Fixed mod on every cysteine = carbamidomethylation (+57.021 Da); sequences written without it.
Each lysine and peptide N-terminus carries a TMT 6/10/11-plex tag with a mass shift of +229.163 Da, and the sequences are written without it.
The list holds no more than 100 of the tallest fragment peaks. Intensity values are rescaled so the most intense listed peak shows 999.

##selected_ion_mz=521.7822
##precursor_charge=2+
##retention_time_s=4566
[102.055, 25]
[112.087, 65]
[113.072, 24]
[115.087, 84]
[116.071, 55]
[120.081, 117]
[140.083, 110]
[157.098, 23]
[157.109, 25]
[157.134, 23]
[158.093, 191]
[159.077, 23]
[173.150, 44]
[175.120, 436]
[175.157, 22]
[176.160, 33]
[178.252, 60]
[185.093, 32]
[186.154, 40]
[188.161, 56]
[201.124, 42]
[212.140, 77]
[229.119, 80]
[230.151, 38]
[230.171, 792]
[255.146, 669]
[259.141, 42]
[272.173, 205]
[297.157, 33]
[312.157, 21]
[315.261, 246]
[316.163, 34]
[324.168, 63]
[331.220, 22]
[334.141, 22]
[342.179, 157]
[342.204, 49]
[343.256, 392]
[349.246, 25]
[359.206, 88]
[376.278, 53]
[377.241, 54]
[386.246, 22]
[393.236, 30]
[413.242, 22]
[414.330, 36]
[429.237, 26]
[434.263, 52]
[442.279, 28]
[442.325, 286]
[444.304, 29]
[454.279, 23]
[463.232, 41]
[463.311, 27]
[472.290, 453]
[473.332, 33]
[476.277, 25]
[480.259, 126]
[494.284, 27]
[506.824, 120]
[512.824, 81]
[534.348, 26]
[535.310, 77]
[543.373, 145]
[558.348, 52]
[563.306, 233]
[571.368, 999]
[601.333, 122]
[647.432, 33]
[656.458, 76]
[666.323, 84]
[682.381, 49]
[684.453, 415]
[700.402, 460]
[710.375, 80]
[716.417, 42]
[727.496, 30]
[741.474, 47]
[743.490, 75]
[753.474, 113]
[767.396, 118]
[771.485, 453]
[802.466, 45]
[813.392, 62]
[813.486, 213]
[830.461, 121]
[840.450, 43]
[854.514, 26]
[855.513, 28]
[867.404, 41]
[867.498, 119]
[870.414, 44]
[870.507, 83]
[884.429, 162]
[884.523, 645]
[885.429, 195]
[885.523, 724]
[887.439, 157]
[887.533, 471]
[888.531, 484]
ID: FGEFGTR [70%]; anything else [30%]
Measured neutral mass: 1041.550 Da
Ion assignments:
- 102.055: imm(E)
- 112.087: imm(R-NH3)
- 120.081: imm(F)
- 157.109: y1-H2O
- 158.093: y1-NH3
- 175.120: y1
- 230.171: cleaved tag
- 259.141: y2-NH3
- 316.163: y3-NH3
- 349.246: a1
- 377.241: b1
- 434.263: b2
- 463.232: y4-NH3
- 480.259: y4
- 535.310: a3
- 563.306: b3
- 666.323: y6
- 682.381: a4
- 710.375: b4
- 767.396: b5

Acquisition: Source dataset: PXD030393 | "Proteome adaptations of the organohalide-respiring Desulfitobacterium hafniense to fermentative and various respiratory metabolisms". The sample analysed here came from Desulfitobacterium hafniense DCB-2. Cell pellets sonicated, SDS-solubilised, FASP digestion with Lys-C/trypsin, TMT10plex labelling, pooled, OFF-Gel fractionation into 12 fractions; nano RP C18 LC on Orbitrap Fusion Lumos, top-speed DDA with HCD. Experimental condition: strain: DCB-2; material: cells; extract: OFF-Gel peptide fraction; fraction: 06. Digestion of the proteins employed trypsin. Setup: Orbitrap Fusion Lumos, HCD.